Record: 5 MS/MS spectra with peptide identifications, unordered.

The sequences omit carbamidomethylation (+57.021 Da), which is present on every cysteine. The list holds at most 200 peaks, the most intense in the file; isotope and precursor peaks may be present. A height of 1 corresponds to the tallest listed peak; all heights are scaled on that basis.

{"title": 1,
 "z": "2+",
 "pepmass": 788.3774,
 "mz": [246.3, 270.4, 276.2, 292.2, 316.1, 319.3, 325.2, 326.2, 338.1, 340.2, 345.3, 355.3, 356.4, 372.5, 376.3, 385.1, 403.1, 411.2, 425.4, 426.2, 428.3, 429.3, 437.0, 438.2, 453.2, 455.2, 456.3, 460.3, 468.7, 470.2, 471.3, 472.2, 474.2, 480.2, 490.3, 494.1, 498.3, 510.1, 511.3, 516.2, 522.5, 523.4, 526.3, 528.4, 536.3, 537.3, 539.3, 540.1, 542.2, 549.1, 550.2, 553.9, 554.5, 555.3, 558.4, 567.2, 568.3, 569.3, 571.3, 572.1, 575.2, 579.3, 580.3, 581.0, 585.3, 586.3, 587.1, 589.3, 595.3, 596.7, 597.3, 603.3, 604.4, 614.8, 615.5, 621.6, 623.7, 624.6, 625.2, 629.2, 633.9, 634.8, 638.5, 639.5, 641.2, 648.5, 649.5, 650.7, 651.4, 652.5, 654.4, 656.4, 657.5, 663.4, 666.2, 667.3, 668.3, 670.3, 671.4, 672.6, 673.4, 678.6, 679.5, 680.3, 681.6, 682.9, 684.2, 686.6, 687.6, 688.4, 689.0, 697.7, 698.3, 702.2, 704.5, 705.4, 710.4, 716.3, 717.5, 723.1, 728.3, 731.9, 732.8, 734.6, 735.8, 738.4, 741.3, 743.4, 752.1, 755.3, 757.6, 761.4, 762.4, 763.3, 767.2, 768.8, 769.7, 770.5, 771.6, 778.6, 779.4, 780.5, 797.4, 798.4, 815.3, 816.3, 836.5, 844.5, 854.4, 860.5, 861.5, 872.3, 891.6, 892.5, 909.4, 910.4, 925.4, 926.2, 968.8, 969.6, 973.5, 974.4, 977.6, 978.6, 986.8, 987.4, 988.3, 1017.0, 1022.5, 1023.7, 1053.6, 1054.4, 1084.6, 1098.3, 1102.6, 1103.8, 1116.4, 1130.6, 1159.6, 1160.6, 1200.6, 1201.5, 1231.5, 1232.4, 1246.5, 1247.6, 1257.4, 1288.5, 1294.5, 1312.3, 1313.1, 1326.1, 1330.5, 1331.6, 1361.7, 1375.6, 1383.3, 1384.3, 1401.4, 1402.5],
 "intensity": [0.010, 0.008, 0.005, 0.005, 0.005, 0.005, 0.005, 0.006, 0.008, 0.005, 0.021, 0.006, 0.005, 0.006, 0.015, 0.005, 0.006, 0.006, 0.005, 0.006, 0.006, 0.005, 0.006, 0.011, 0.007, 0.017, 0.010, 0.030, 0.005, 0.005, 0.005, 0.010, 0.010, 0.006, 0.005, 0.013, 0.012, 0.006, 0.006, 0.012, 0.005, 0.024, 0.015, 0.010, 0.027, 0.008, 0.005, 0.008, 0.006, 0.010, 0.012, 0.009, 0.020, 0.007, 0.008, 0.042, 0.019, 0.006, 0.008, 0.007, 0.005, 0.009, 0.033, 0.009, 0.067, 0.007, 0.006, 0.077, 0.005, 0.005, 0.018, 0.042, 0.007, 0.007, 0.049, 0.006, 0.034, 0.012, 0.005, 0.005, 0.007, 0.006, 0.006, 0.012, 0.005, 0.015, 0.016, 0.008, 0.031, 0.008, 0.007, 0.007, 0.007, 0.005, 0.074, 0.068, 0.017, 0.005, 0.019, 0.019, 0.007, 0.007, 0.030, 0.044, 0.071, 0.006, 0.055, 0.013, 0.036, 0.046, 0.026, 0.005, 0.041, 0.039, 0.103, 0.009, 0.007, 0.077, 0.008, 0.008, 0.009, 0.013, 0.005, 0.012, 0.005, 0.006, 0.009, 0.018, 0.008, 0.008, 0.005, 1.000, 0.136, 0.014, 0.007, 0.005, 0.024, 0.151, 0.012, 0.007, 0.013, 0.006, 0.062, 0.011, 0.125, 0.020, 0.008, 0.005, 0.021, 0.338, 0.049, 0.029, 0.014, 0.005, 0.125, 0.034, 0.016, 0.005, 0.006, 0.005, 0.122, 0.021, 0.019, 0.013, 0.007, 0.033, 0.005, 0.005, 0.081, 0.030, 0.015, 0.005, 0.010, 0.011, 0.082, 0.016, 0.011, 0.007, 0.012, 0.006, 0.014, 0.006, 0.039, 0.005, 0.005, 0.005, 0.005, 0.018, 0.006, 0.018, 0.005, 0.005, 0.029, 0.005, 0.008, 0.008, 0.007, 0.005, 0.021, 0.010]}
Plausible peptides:
- LSSGEELVGDEDVAR	confident
Measured neutral mass: 1574.740 Da
Assignments: 460.3 [y4] | 589.3 [y5] | 704.5 [y6] | 761.4 [y7] | 860.5 [y8] | 973.5 [y9] | 1102.6 [y10] | 603.3 [b6] | 716.3 [b7] | 815.3 [b8] | 872.3 [b9] | 987.4 [b10] | 1330.5 [b13] | 585.3 [b6-H2O] | 698.3 [b7-H2O] | 797.4 [b8-H2O] | 854.4 [b9-H2O] | 586.3 [b6-H2O isotope] | 604.4 [b6 isotope] | 705.4 [y6 isotope] | 762.4 [y7 isotope] | 798.4 [b8-H2O isotope] | 816.3 [b8 isotope] | 861.5 [y8 isotope] | 974.4 [y9 isotope] | 988.3 [b10 isotope] | 1103.8 [y10 isotope] | 1331.6 [b13 isotope]

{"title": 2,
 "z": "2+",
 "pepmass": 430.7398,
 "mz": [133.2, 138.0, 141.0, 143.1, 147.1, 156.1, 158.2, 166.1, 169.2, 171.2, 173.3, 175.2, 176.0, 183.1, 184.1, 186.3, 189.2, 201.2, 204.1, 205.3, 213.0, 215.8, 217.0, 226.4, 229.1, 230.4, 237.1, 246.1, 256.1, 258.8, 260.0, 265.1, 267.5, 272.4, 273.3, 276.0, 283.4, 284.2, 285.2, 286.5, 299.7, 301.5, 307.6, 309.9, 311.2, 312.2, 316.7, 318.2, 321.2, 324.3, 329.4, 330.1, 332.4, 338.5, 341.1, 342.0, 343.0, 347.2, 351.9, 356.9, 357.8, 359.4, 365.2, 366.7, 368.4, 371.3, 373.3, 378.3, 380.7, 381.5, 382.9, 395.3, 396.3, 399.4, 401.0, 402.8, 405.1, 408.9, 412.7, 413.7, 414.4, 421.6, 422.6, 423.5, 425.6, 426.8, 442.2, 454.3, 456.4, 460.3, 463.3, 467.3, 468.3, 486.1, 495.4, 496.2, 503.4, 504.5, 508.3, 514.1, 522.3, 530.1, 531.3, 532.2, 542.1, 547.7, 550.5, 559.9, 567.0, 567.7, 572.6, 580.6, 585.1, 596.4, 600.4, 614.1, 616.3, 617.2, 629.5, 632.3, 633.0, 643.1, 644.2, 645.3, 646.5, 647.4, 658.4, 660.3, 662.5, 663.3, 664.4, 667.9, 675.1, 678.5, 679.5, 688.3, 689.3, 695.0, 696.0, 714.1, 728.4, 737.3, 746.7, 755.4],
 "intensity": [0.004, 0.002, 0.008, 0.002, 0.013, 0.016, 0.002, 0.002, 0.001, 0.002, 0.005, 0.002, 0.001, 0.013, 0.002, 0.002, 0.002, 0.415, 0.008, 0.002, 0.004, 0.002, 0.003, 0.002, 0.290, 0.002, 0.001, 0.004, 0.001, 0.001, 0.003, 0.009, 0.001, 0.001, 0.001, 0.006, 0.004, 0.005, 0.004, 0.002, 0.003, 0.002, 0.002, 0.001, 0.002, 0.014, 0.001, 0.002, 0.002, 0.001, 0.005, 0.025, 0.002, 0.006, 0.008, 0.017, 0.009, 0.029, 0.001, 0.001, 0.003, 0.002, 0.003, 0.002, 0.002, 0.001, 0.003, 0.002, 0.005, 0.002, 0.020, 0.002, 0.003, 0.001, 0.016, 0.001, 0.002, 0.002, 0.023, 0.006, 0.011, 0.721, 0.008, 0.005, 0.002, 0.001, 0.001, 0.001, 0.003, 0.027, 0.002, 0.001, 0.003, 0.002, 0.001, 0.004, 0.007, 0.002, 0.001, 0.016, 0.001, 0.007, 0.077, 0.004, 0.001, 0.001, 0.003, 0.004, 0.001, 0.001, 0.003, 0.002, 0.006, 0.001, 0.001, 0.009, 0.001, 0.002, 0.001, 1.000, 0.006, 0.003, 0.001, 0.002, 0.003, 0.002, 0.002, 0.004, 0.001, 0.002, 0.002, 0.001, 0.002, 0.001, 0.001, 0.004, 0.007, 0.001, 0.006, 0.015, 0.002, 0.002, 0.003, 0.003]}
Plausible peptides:
- DITALAEK	confident
Species: Oryza sativa | Measured neutral mass: 859.465 Da
Assignments: 347.2 [y3] | 460.3 [y4] | 531.3 [y5] | 632.3 [y6] | 229.1 [b2] | 201.2 [a2] | 421.6 [parent-H2O^2+] | 532.2 [y5 isotope]

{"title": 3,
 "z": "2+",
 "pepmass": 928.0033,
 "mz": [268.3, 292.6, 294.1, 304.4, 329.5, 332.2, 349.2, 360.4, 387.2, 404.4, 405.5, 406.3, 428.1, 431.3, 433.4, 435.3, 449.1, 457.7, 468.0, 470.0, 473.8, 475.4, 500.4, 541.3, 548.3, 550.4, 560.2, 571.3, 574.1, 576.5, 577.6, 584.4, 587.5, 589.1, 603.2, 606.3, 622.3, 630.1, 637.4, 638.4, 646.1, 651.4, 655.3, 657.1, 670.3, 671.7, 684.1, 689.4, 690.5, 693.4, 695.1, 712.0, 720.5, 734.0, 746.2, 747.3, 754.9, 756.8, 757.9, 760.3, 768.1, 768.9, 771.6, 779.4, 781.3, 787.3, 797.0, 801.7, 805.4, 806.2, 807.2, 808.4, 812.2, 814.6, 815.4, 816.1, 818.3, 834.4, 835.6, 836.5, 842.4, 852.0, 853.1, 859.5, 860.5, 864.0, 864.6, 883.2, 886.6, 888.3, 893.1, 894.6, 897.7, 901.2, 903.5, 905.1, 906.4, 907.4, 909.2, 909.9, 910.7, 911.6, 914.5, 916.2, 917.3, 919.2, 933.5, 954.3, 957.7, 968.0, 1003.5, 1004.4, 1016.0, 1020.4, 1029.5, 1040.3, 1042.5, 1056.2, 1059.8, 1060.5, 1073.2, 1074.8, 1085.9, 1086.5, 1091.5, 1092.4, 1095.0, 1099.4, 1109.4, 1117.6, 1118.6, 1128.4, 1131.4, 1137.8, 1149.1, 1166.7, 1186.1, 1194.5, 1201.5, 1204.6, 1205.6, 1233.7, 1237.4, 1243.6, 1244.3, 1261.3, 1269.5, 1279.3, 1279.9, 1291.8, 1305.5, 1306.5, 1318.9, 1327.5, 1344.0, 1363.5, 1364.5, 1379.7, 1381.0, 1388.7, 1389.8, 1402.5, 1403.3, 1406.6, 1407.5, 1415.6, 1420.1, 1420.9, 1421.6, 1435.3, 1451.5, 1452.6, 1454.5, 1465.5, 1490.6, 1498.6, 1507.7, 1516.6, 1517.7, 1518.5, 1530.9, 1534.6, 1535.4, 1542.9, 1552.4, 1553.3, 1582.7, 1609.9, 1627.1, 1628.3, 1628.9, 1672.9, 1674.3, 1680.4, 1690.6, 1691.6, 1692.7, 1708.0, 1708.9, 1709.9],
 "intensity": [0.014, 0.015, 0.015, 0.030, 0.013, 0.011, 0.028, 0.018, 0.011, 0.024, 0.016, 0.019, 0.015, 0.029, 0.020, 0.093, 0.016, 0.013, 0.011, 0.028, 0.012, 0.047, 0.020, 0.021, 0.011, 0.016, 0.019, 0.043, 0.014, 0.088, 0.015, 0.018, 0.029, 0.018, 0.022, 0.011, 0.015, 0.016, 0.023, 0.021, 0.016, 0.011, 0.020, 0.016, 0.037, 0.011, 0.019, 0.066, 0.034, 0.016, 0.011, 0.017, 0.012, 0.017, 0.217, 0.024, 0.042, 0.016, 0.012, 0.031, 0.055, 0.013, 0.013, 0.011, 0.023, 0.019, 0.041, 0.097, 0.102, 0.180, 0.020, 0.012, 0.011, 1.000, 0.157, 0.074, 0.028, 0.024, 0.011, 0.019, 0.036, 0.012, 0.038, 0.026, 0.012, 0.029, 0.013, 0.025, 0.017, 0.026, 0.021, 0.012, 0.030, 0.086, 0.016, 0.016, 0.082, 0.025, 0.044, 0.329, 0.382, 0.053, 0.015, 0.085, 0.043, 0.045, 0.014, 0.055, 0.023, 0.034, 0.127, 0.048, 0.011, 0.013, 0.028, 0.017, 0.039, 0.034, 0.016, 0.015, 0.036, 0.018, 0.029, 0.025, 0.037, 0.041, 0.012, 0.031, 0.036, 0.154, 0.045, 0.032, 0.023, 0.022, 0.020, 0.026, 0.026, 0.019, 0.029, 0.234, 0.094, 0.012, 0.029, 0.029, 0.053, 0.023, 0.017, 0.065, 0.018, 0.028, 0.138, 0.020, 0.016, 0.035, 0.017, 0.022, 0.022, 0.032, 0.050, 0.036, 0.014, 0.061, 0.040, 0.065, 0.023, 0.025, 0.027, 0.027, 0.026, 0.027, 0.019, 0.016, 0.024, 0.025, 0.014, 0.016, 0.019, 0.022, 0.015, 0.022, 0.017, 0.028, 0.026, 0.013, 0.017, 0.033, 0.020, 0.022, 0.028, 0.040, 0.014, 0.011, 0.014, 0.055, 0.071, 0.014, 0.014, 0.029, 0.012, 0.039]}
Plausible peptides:
- FSLTTTSNSGLGLTATGVK	confident
Species: Oryza sativa | Measured neutral mass: 1853.992 Da
Assignments: 576.5 [y6] | 689.4 [y7] | 746.2 [y8] | 859.5 [y9] | 916.2 [y10] | 1003.5 [y11] | 1117.6 [y12] | 1204.6 [y13] | 1305.5 [y14] | 1406.6 [y15] | 1109.4 [b11] | 842.4 [y9-NH3] | 801.7 [y17-H2O^2+] | 834.4 [b8-H2O] | 1091.5 [b11-H2O] | 1092.4 [b11-NH3] | 1363.5 [b14-NH3] | 1534.6 [b16-H2O] | 577.6 [y6 isotope] | 690.5 [y7 isotope] | 747.3 [y8 isotope] | 860.5 [y9 isotope] | 917.3 [y10 isotope] | 1004.4 [y11 isotope] | 1118.6 [y12 isotope] | 1205.6 [y13 isotope] | 1306.5 [y14 isotope] | 1364.5 [b14-NH3 isotope] | 1407.5 [y15 isotope] | 1535.4 [b16-H2O isotope]

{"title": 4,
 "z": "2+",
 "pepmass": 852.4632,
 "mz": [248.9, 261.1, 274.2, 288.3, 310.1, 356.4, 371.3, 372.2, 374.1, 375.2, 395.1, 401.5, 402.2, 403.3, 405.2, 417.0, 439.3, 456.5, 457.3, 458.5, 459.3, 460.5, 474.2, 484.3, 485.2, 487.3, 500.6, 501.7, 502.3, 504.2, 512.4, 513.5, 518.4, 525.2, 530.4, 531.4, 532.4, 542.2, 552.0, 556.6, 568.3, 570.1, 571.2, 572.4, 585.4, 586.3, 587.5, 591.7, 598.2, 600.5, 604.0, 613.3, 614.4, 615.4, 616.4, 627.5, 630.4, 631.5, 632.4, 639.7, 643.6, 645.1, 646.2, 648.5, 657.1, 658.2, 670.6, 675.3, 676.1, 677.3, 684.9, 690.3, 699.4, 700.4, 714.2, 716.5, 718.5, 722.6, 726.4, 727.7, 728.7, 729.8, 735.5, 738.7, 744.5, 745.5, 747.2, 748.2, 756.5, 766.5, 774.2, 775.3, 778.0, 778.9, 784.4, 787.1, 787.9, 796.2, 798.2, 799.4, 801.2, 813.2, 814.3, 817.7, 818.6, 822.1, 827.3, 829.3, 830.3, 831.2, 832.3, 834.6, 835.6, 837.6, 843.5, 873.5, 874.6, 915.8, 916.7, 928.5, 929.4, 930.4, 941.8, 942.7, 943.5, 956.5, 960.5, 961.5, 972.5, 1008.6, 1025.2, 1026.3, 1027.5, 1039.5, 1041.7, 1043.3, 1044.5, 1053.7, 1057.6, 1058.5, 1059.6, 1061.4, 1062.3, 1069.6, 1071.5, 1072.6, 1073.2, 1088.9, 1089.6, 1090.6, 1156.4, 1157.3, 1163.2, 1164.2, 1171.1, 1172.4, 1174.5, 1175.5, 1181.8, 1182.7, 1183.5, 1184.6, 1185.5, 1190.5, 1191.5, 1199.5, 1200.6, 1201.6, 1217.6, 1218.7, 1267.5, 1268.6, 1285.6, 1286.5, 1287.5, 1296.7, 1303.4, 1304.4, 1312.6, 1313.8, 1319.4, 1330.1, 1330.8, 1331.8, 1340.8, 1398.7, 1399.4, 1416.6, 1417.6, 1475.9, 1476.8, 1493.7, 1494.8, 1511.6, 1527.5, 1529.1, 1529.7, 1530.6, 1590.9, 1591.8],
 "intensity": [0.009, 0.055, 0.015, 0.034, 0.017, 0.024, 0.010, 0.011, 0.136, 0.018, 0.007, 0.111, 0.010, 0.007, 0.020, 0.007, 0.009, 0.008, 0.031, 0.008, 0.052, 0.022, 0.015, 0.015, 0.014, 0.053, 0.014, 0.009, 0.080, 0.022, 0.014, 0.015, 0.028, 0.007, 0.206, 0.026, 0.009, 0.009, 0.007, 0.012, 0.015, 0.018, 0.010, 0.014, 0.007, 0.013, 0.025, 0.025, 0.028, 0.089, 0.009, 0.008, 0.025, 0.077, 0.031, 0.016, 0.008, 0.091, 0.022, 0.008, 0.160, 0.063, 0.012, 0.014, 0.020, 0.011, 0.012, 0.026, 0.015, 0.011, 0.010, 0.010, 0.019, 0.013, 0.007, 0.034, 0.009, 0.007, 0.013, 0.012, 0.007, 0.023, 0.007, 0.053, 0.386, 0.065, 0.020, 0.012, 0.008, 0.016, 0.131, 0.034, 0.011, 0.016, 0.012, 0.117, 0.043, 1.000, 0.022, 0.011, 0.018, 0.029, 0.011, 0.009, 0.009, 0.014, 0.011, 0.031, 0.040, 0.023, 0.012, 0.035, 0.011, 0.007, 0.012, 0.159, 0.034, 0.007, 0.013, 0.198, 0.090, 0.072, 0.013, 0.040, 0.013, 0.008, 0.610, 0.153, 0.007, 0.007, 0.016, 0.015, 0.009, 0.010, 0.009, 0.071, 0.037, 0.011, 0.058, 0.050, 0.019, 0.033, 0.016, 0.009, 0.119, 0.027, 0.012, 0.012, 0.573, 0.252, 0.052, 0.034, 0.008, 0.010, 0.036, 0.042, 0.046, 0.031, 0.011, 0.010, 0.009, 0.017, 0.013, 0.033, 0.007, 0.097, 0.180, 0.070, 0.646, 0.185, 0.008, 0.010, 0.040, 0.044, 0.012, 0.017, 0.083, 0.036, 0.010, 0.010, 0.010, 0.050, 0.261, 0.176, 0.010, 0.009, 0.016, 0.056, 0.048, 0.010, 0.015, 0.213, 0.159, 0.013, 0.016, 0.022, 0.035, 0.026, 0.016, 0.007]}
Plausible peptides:
- IPYLQESETIELLR	confident
Species: Oryza sativa | Measured neutral mass: 1702.912 Da
Assignments: 288.3 [y2] | 401.5 [y3] | 530.4 [y4] | 643.6 [y5] | 744.5 [y6] | 873.5 [y7] | 960.5 [y8] | 1089.6 [y9] | 1217.6 [y10] | 1330.8 [y11] | 1493.7 [y12] | 796.2 [y13^2+] | 374.1 [b3] | 487.3 [b4] | 615.4 [b5] | 1061.4 [b9] | 1416.6 [b12] | 1529.7 [b13] | 1071.5 [y9-H2O] | 1200.6 [y10-NH3] | 600.5 [y10-H2O^2+] | 787.1 [y13-H2O^2+] | 356.4 [b3-H2O] | 1285.6 [b11-H2O] | 459.3 [a4] | 716.5 [a6] | 375.2 [b3 isotope] | 531.4 [y4 isotope] | 616.4 [b5 isotope] | 745.5 [y6 isotope] | 874.6 [y7 isotope] | 961.5 [y8 isotope] | 1062.3 [b9 isotope] | 1090.6 [y9 isotope] | 1201.6 [y10-NH3 isotope] | 1218.7 [y10 isotope] | 1331.8 [y11 isotope] | 1417.6 [b12 isotope] | 1494.8 [y12 isotope] | 1530.6 [b13 isotope]

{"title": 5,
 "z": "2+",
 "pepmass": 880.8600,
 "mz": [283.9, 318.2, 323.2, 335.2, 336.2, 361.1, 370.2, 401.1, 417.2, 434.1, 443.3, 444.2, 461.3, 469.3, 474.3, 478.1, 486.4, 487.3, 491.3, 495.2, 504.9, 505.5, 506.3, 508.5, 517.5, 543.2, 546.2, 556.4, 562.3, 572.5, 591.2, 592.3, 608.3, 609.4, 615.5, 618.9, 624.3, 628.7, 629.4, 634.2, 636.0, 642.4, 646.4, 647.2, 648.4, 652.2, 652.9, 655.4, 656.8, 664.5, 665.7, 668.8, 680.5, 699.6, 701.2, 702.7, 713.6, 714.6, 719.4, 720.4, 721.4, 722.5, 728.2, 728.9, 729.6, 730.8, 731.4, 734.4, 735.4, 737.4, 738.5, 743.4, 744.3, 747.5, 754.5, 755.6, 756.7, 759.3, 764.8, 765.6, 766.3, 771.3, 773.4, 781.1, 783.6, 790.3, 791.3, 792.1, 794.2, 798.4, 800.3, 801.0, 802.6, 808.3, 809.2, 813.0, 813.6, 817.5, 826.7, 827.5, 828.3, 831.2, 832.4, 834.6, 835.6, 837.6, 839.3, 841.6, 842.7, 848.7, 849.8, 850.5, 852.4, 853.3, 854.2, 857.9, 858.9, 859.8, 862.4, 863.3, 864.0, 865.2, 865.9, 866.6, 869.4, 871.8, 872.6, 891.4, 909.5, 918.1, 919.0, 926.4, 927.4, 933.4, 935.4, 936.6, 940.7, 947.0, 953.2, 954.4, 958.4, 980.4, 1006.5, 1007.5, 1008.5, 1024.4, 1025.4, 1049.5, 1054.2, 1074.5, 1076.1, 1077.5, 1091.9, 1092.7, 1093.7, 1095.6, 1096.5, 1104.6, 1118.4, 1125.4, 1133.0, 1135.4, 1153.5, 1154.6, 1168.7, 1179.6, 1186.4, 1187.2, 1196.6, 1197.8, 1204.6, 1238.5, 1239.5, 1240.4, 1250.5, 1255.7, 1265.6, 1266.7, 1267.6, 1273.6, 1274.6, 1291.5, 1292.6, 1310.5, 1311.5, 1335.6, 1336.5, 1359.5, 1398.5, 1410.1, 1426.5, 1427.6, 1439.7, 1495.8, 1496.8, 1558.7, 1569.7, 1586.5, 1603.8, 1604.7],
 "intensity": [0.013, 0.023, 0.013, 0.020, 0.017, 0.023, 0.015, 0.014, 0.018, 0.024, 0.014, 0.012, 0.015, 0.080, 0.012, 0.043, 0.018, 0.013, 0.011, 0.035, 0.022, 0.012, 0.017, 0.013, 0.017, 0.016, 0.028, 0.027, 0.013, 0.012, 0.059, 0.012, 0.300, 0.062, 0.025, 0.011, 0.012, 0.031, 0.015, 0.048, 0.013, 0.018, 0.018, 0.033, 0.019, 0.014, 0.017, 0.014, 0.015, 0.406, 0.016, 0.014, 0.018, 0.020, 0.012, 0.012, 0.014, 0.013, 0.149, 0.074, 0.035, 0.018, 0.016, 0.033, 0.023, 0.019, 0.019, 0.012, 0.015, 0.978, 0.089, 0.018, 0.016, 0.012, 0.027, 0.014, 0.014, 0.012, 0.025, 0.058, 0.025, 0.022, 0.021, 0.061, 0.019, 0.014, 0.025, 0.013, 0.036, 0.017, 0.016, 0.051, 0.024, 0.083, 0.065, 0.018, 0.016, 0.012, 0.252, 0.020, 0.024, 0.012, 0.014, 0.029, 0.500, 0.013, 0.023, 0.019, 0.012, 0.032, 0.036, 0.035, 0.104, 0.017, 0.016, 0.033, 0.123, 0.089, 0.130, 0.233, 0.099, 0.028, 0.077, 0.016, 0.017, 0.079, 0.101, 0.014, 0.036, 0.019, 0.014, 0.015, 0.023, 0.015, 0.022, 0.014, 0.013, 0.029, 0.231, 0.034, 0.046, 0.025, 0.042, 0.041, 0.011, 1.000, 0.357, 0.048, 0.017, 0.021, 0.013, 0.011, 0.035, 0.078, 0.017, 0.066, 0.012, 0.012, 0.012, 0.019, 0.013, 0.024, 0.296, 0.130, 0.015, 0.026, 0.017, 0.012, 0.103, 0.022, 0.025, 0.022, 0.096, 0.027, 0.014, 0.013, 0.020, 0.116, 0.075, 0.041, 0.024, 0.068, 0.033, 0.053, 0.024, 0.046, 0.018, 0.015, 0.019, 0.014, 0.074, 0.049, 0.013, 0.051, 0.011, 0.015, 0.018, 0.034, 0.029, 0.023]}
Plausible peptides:
- SGCEAFRTDELCCR	confident
Species: Oryza sativa | Measured neutral mass: 1759.705 Da
Assignments: 335.2 [y2] | 495.2 [y3] | 608.3 [y4] | 737.4 [y5] | 852.4 [y6] | 953.2 [y7] | 664.5 [y10^2+] | 434.1 [b4] | 808.3 [b7] | 909.5 [b8] | 1024.4 [b9] | 1153.5 [b10] | 1266.7 [b11] | 1426.5 [b12] | 1586.5 [b13] | 318.2 [y2-NH3] | 719.4 [y5-H2O] | 935.4 [y7-H2O] | 1239.5 [y9-NH3] | 1310.5 [y10-NH3] | 634.2 [b6-H2O] | 791.3 [b7-NH3] | 1006.5 [b9-H2O] | 1135.4 [b10-H2O] | 609.4 [y4 isotope] | 720.4 [y5-H2O isotope] | 738.5 [y5 isotope] | 853.3 [y6 isotope] | 954.4 [y7 isotope] | 1025.4 [b9 isotope] | 1154.6 [b10 isotope] | 1240.4 [y9-NH3 isotope] | 1267.6 [b11 isotope] | 1311.5 [y10-NH3 isotope] | 1427.6 [b12 isotope]

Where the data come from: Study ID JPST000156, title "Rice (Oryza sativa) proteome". This sample is of Oryza sativa origin. The proteins were cleaved with trypsin. The instrument in this experiment was LTQ Orbitrap. The fragment scans are low resolution (about ±0.5 m/z).